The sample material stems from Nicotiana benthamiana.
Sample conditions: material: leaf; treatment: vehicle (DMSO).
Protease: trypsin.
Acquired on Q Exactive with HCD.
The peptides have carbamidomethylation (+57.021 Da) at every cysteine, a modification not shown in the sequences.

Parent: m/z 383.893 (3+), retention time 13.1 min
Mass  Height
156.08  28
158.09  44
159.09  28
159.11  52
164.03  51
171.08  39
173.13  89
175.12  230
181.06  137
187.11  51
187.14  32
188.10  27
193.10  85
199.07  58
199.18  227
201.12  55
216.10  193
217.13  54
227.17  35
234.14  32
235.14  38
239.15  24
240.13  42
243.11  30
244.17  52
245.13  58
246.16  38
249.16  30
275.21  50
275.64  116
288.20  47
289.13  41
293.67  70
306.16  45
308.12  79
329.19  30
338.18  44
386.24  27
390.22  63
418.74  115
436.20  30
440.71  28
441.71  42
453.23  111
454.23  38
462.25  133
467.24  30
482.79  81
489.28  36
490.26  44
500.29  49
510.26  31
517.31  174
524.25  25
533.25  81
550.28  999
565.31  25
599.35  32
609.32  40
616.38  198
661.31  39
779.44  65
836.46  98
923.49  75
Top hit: LLSGYVNQKK (almost certain)
Modified residues: none
Chemical formula: C52H88N14O15
Peaks accounted for: 199.18: a2 | 227.17: b2 | 275.21: y2 | 308.12: int(SGY) | 386.24: y3-17 | 390.22: y6(2+) | 418.74: y7(2+) | 462.25: y8(2+) | 500.29: y4-17 | 517.31: y4 | 599.35: y5-17 | 616.38: y5 | 779.44: y6 | 836.46: y7 | 923.49: y8